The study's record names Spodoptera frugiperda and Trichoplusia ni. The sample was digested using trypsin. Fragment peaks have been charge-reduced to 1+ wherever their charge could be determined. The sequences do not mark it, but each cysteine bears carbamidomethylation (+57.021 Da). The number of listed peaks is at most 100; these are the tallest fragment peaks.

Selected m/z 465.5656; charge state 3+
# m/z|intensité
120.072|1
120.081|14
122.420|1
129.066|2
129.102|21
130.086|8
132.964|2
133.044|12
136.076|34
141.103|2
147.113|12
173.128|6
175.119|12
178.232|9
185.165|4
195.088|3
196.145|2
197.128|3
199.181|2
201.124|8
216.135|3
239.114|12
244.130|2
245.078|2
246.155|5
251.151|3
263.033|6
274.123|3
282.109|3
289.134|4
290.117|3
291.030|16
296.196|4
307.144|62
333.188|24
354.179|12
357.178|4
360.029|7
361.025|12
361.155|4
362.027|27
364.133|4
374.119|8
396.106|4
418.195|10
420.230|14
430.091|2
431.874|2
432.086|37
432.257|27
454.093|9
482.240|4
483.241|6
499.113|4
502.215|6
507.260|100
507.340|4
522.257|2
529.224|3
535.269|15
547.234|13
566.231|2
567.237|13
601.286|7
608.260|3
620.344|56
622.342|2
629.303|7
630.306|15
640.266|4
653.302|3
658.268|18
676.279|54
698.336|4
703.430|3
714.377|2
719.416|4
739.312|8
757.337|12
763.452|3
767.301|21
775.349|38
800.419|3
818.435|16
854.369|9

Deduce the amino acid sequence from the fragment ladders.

The precursor at m/z 465.5656 with charge 3+ has a neutral mass of 1393.675 Da.

y ions read from the C-terminal end; the starting point is water plus a proton (19.018):
y1 147.113: +128.095 = K
y2 307.144: +160.031 = C(+57.02)
y3 420.230: +113.086 = L/I
y4 507.260: +87.030 = S
y5 620.344: +113.084 = L/I
y6 719.416: +99.072 = V
Difference between MH+ and the last y ion: 675.27 = unidentified residues

Stepping through the b ions from the N-terminus, beginning from a proton (1.007):
b(n) 418.195: +417.188 = unidentified residues
b(n) 547.234: +129.039 = E
b(n) 676.279: +129.045 = E
b(n) 775.349: +99.070 = V

So far the sequence reads <417.188>EEVLSLCK, with masses in place of the unread parts. L is written for L/I.

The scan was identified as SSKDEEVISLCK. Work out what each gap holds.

Gap 417.188 -> SSKD (417.186)
The peptide's calculated mass is 1393.676 Da.

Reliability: 99%
Peak identities:
| m/z | ion |
|---|---|
| 507.260 | y4 |
| 307.144 | y2 |
| 620.344 | y5 |
| 676.279 | b6 |
| 775.349 | b7 |
| 129.102 | y1-H2O |
| 658.268 | b6-H2O |
| 420.230 | y3 |
| 547.234 | b5 |
| 133.044 | C(cam) immonium |
| 757.337 | b7-H2O |
| 147.113 | y1 |
| 418.195 | b4 |
| 201.124 | int. IS |
| 374.119 | int. DEE |
| 130.086 | y1-NH3 |
| 502.215 | int. KDEE |
| 173.128 | int. IS-CO |
| 289.134 | y2-H2O |
| 361.155 | int. SLC |
| 719.416 | y6 |
| 529.224 | b5-H2O |
| 216.135 | int. SK |
| 274.123 | b5++ |
| 290.117 | y2-NH3 |
| 245.078 | int. DE |
| 244.130 | int. KD |